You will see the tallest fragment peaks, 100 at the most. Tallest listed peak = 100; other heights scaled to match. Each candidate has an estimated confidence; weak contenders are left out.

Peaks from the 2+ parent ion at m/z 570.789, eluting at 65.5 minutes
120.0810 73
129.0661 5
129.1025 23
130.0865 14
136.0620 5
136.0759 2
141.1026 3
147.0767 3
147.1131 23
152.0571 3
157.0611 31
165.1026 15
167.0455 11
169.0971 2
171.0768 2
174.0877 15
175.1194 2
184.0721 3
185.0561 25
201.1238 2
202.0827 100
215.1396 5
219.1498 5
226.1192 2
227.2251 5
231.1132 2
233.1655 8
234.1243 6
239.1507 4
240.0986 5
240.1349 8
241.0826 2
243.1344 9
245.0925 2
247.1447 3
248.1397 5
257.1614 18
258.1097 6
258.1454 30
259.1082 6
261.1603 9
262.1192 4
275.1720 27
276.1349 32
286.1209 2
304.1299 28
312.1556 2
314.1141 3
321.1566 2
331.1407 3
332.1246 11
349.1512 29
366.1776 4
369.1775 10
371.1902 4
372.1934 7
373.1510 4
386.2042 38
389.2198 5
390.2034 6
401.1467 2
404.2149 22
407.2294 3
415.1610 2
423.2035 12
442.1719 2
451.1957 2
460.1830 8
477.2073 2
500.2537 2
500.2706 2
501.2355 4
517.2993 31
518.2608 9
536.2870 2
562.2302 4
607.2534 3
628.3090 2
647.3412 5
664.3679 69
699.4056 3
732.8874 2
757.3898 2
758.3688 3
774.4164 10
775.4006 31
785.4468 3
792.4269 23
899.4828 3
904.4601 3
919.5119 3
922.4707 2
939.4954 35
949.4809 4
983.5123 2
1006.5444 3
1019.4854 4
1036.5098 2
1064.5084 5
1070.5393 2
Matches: {"SNFQFLEQK": "99%"}
Elemental formula: C52H77N13O16; Backbone bonds with an ion: 7 of 8; Protein: ZAR1-like protein (zar1l, E5LCR6); Protein positions: 206-214
Peaks accounted for: b2 (202.0827), Imm-F (120.0810), y5 (664.3679), y3-18 (386.2042), y7 (939.4954), internal FQ (276.1349), y4 (517.2993), y6-17 (775.4006), y2-17 (258.1454), b3 (349.1512), y2 (275.1720), b2-17 (185.0561), y1 (147.1131), y6 (792.4269), y1-18 (129.1025), y3 (404.2149), y2-18 (257.1614), a2 (174.0877), y1-17 (130.0865), internal FQF (423.2035), b3-17 (332.1246), y6-18 (774.4164), internal FL (261.1603), internal QFLE (518.2608), internal LE (243.1344), b4-17 (460.1830), internal FL-28 (233.1655), internal FLE-18 (372.1934), internal FLE (390.2034), internal EQ (258.1097), internal NF-28 (234.1243), internal QFL (389.2198), internal EQ-18 (240.0986), internal FQ-28 (248.1397), y5-17 (647.3412), internal LE-28 (215.1396), internal LEQ (371.1902), internal NF (262.1192), b2-18 (184.0721), b5-17 (607.2534), b3-18 (331.1407), internal FQFL (536.2870), y7-17 (922.4707), b4 (477.2073), y4-17 (500.2706), y8-17 (1036.5098), a3 (321.1566)

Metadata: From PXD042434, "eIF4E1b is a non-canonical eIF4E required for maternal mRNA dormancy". The biological source of the sample is Danio rerio. Enzyme used for proteolysis: trypsin. Fragmentation: HCD.